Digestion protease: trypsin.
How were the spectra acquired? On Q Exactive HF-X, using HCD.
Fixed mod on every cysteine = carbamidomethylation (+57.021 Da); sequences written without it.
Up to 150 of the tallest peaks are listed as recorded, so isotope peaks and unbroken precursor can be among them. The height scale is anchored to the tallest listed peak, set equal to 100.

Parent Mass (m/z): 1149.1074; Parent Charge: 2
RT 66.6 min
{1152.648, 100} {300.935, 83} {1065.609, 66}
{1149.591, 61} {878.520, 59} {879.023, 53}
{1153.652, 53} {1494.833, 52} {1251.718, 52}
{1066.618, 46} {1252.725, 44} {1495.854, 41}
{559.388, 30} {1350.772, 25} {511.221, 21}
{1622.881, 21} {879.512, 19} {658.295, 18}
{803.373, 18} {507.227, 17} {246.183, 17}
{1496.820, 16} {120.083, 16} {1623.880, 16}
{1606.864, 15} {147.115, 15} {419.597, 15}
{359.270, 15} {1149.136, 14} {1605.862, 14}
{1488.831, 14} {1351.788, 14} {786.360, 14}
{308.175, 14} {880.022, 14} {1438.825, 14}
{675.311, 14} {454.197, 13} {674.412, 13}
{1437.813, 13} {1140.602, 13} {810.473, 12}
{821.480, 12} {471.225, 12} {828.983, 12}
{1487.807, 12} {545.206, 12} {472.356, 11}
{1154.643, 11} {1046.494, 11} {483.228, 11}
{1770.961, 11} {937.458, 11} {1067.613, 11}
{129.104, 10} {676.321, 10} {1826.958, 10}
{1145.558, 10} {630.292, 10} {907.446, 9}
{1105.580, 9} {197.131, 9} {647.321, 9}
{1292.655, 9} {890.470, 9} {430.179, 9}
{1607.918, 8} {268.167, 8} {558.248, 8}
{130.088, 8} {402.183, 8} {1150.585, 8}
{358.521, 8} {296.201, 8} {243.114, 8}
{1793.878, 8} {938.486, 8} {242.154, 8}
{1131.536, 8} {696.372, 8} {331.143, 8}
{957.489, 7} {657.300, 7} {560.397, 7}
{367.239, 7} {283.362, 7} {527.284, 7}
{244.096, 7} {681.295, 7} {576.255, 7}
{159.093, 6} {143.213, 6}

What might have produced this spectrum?
LDAGNGFQGSVVSPFFDSLLVK
Match confidence: 99%

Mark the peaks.
imm F (120.083); y1-H2O (129.104); y1-NH3 (130.088); y1 (147.115); int DAG (244.096); y2 (246.183); y3 (359.270); b5-NH3 (454.197); b5 (471.225); y4 (472.356); int PFFD (507.227); b6-NH3 (511.221); y5 (559.388); a7 (647.321); b7-H2O (657.300); b7-NH3 (658.295); y6 (674.412); b7 (675.311); b8-NH3 (786.360); b8 (803.373); y7 (821.480); b11 (1046.494); y9 (1065.609); y9 13C (1066.618); y9 13C2 (1067.613); prec-NH3++ (1140.602); b12 (1145.558); y10 (1152.648); y10 13C (1153.652); y11 (1251.718); y11 13C (1252.725); y12 (1350.772); y13 (1437.813); y13 13C (1438.825); y14 (1494.833); y15-NH3 (1605.862); y15-NH3 13C (1606.864); y15 (1622.881); y15 13C (1623.880); y17 (1826.958)